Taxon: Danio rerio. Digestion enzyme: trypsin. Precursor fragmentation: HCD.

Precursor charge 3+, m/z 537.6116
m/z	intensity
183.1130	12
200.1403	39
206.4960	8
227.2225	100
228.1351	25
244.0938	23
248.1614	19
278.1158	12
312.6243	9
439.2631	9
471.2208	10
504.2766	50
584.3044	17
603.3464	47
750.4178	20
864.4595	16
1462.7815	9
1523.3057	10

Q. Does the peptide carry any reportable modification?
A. No, none.

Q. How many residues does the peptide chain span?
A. 14 amino acid residues.

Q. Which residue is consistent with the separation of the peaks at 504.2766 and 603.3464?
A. The gap amounts to 99.0698; the matching residue is valine (V) at residue mass 99.0684.

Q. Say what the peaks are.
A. 248.1614 y2, 504.2766 y5, 603.3464 y6, 750.4178 y7, 864.4595 y8, 228.1351 b2, 471.2208 b4, 584.3044 b5, 200.1403 a2, 244.0938 internal-DQ, 278.1158 internal-YN

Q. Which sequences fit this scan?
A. NLDQLYNFVNAATK
Confidence: near certain
Close rivals: none

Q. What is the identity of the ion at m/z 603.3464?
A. Ion: y6. m/z: 603.3464. Corresponds to the last 6 residues (VNAATK), charge 1+.